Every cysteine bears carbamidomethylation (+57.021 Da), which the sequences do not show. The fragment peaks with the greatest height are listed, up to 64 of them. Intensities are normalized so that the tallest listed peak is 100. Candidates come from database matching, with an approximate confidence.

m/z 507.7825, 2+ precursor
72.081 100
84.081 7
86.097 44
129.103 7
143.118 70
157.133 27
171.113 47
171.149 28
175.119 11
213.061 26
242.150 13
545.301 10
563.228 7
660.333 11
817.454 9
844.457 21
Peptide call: AVAIDEIQR
Confidence in the match: 99%
Modified residues: none
Formula: C43H75N13O15
Precursor error: -0.1 ppm
Intensity explained: 74%
Bond coverage: 5 of 8
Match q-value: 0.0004
Assigned peaks: {"immonium V": 72.081, "immonium L/I": 86.097, "a2": 143.118, "b2": 171.113, "y1": 175.119, "b3": 242.150, "y4": 545.301, "y5": 660.333, "y7": 844.457}

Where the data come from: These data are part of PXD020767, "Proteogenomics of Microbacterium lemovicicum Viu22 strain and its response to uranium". Sample: Microbacterium sp. LEw-1055. The sample: strain: Viu22. The sample was digested using trypsin. Acquisition instrument: Q Exactive HF.